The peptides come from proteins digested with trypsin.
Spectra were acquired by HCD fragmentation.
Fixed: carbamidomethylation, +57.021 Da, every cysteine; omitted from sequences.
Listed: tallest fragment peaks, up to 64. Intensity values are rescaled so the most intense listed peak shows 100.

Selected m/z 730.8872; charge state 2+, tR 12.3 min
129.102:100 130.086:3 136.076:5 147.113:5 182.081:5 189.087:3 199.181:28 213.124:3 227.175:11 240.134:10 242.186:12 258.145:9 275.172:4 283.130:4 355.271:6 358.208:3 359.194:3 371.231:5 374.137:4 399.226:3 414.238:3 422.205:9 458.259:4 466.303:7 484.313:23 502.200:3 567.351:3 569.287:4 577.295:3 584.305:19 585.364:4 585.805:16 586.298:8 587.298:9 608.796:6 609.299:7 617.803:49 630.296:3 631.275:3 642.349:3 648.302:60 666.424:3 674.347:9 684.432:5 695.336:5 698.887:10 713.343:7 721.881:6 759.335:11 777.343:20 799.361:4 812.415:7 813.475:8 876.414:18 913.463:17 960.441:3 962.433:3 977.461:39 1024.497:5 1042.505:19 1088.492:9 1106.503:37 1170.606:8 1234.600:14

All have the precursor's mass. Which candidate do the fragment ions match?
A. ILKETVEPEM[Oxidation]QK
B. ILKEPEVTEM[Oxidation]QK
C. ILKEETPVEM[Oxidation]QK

A, which is ILKETVEPEM[Oxidation]QK. b and y ions with a match: 17 for A, 11 for B and 11 for C.

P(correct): 99%
Fragment assignments:
129.102,y(1)-H2O
130.086,y(1)-NH3
147.113,y(1)
199.181,a(2)
227.175,b(2)
242.186,int LK
258.145,y(2)-NH3
275.172,y(2)
355.271,b(3)
358.208,y(3)-CH4SO
359.194,int KET
371.231,int LKE
374.137,int PEM[Oxidation]
422.205,y(3)
458.259,int KETV
466.303,b(4)-H2O
484.313,b(4)
502.200,int PEM[Oxidation]Q
567.351,b(5)-H2O
584.305,y(5)-CH4SO
585.364,b(5)
585.805,y(10)-CH4SO^2+
608.796,y(10)-H2O^2+
609.299,y(10)-H2O^2+ M+1
617.803,y(10)^2+
630.296,y(5)-H2O
631.275,y(5)-NH3
642.349,y(11)-CH4SO^2+
648.302,y(5)
666.424,b(6)-H2O
674.347,y(11)^2+
684.432,b(6)
698.887,prec-CH4SO^2+
713.343,y(6)-CH4SO
721.881,prec-H2O^2+
759.335,y(6)-H2O
777.343,y(6)
812.415,y(7)-CH4SO
813.475,b(7)
876.414,y(7)
913.463,y(8)-CH4SO
960.441,y(8)-NH3
977.461,y(8)
1042.505,y(9)-CH4SO
1088.492,y(9)-H2O
1106.503,y(9)
1170.606,y(10)-CH4SO
1234.600,y(10)